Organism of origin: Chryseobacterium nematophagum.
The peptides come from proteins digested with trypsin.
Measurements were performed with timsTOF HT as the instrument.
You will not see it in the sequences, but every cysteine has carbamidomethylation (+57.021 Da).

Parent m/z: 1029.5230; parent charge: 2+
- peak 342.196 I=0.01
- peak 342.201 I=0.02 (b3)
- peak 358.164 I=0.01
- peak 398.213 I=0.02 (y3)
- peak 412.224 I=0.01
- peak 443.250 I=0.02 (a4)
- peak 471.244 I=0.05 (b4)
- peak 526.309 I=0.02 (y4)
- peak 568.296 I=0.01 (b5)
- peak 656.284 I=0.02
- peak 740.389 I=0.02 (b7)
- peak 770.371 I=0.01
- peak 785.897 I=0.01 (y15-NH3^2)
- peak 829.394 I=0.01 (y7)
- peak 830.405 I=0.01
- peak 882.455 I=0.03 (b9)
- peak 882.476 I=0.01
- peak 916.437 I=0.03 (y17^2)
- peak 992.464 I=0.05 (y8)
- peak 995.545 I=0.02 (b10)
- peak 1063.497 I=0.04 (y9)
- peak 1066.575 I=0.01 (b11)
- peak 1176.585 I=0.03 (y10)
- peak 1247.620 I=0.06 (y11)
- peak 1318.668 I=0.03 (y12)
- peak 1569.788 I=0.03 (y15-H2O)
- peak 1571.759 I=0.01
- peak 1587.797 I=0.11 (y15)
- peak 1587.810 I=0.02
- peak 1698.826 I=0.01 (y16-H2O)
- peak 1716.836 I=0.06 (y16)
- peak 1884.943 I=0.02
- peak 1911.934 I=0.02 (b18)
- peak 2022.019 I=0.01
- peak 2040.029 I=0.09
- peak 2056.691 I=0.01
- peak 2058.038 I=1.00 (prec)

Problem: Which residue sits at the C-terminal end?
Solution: That is lysine (K).

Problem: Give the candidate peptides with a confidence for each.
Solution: IIN(+0.98)EPTAAALAYGMDKNHK [99%]